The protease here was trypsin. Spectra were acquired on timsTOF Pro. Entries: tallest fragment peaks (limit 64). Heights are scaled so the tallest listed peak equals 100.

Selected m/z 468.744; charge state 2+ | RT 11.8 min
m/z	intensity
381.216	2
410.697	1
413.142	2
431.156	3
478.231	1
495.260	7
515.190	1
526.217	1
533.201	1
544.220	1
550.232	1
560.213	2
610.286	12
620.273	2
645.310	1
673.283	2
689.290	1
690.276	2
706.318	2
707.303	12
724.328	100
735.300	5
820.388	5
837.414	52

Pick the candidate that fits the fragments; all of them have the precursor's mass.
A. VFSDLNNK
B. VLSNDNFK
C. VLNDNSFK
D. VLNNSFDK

Pick C, VLNDNSFK.

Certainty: 99%
Identified fragments: y3+ (381.22) | y7-NH3++ (410.70) | NDNS internal (431.16) | y4-NH3+ (478.23) | y4+ (495.26) | y5+ (610.29) | y6-H2O+ (706.32) | y6-NH3+ (707.30) | y6+ (724.33) | y7-NH3+ (820.39) | y7+ (837.41)